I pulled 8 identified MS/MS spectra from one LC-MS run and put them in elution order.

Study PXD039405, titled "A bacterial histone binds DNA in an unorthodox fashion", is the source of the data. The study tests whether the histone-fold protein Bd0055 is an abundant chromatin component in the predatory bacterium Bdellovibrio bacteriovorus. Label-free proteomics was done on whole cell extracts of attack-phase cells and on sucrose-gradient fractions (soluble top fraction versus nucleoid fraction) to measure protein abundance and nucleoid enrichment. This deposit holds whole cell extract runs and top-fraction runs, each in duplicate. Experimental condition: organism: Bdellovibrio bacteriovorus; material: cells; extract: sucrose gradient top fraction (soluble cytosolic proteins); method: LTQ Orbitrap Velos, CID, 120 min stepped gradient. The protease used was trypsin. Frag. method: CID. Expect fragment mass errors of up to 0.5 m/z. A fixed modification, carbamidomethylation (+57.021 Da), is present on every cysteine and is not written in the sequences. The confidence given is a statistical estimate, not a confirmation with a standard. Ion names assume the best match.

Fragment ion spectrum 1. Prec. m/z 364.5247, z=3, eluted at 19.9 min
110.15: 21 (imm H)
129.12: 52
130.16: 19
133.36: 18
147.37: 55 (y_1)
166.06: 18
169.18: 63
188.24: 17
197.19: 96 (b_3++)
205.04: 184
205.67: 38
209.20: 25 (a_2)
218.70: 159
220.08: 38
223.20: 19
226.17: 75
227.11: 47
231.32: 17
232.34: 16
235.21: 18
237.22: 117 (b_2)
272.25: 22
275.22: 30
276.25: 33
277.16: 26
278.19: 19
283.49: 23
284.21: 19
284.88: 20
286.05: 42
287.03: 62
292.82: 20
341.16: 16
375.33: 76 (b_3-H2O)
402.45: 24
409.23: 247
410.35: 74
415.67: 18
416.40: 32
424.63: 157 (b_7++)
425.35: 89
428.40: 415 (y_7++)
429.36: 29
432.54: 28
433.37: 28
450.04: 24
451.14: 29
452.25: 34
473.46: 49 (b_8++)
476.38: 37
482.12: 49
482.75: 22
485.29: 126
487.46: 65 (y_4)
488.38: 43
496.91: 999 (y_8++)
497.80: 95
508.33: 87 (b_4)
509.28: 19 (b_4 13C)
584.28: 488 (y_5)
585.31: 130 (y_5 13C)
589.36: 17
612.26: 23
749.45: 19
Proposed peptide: VHRDPENPK 99%

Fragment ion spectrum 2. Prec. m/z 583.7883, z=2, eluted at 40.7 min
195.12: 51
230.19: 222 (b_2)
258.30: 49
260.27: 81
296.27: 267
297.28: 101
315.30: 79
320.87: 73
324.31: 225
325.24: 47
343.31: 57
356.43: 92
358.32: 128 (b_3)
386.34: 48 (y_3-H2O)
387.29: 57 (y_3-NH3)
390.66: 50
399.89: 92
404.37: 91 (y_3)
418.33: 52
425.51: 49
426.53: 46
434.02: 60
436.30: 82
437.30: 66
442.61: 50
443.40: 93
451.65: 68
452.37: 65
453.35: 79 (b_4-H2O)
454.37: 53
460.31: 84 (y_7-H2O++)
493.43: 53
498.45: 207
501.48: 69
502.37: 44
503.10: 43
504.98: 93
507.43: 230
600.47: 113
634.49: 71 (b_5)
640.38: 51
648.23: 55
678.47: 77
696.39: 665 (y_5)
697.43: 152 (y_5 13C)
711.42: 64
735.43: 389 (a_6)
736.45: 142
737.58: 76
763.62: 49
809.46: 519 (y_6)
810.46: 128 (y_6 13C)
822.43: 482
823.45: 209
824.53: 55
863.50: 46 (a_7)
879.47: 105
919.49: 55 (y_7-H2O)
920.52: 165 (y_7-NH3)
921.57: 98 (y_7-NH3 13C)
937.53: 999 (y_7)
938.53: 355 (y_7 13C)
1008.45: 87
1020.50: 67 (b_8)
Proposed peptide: TQQLYEQEK 99%

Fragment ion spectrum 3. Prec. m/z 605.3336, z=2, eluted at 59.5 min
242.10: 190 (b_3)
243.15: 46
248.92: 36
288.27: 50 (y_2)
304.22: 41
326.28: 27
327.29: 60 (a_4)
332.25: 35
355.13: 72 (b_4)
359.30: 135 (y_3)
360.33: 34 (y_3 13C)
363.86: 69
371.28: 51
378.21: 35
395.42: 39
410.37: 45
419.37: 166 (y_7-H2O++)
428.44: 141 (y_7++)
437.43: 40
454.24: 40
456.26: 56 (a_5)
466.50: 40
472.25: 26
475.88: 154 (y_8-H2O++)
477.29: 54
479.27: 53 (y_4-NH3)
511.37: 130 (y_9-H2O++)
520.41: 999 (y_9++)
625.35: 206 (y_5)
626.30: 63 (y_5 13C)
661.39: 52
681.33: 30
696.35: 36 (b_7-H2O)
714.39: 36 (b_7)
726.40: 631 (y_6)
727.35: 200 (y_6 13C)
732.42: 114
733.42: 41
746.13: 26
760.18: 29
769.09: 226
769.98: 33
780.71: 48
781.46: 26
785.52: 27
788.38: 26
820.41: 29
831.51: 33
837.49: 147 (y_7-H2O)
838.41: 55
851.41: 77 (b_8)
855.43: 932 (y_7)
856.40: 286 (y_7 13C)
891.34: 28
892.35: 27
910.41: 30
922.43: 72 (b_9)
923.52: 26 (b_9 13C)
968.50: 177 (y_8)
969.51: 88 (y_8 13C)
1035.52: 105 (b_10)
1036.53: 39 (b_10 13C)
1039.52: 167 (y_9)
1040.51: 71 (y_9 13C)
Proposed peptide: GIAIETEHAIR 99%

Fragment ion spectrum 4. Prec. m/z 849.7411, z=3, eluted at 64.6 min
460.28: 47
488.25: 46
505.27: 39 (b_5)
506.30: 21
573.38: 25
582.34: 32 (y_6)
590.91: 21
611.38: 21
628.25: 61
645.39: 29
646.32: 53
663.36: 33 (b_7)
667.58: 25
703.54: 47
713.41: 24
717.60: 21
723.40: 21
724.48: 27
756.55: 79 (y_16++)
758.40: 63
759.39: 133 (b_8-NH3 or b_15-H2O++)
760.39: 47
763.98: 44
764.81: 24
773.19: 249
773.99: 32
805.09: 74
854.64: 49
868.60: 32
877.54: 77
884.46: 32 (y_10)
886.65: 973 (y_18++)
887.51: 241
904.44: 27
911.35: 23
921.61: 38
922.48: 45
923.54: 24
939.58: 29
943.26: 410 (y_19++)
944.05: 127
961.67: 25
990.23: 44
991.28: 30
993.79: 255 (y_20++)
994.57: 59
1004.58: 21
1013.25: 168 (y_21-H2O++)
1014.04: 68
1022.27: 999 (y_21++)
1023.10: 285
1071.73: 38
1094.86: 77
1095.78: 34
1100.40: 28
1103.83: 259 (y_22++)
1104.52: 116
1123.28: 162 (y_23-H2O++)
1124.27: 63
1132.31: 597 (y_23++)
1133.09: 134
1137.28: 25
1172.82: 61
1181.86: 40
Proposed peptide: ANVGYGTIYPGAM(ox)SHQSGSAGHLAGK 99%

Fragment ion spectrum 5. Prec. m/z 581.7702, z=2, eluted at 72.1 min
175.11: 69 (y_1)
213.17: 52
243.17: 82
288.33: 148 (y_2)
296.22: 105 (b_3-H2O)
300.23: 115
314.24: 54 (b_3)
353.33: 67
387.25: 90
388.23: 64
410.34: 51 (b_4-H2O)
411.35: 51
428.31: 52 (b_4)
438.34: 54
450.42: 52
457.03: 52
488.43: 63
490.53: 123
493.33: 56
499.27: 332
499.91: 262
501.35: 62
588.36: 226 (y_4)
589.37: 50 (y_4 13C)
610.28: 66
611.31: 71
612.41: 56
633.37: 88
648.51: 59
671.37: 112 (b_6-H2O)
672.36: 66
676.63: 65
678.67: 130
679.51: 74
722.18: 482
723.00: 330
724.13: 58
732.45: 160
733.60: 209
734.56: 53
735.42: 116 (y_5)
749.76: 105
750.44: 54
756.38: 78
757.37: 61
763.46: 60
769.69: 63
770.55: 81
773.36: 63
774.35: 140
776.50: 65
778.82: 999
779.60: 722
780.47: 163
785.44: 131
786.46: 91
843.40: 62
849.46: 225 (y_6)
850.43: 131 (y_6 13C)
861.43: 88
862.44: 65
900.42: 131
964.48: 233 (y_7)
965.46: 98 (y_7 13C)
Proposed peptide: TPDNM(ox)NWLR 90%

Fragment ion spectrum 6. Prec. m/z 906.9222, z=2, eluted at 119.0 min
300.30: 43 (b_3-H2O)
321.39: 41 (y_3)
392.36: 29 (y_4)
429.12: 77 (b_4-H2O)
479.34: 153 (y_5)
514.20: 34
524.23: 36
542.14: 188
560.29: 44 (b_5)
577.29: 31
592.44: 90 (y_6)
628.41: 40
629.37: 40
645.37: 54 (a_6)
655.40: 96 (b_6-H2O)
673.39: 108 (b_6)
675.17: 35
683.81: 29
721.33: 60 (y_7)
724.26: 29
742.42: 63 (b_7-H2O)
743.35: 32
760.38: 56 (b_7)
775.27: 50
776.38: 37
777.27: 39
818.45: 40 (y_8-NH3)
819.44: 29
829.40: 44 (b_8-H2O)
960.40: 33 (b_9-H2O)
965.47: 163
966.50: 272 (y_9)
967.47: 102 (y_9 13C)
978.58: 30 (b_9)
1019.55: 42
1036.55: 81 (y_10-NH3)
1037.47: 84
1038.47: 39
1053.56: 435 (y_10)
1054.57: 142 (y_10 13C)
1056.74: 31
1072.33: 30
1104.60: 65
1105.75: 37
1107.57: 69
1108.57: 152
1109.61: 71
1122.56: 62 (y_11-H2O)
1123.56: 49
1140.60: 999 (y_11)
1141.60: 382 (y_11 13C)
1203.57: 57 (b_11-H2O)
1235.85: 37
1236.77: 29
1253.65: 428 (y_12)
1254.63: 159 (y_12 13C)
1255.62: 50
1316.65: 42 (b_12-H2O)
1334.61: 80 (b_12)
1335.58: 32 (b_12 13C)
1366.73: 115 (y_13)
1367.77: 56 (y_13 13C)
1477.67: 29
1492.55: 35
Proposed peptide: EMGELLSSMNEISASSK 99%

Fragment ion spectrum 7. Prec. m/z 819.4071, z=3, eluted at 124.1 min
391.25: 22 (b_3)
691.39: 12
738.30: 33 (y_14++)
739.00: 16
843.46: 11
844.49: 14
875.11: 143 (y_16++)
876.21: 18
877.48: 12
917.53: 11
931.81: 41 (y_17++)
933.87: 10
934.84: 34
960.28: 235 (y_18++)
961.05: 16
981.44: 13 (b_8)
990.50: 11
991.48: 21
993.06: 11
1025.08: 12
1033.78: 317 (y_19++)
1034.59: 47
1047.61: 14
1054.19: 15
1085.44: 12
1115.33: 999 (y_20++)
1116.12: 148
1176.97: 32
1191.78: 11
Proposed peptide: NIYFGIWSGEELGNLGSSHFTK 90%

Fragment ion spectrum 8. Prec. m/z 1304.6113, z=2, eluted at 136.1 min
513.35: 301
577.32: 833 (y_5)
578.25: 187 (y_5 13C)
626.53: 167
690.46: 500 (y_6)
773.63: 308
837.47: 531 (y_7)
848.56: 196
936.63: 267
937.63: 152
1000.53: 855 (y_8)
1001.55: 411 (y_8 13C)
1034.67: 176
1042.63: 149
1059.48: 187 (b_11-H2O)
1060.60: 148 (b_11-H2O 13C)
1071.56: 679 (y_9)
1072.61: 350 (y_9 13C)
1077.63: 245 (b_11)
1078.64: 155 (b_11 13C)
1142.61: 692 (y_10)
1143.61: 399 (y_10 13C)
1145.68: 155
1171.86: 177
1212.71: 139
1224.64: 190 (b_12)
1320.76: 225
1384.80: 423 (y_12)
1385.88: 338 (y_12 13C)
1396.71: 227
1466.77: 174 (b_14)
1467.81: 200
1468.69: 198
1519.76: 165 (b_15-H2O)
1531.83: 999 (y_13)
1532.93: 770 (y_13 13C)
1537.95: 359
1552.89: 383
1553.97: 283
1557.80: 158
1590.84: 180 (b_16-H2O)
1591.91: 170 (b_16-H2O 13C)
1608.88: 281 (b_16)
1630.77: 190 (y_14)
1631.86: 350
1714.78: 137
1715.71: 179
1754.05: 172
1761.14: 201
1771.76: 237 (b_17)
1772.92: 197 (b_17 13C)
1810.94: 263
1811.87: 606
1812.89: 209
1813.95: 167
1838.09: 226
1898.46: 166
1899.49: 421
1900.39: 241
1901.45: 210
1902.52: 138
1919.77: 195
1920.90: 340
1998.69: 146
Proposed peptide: NSGVSDSTTEVFLEAAYFLPM(ox)SAR 90%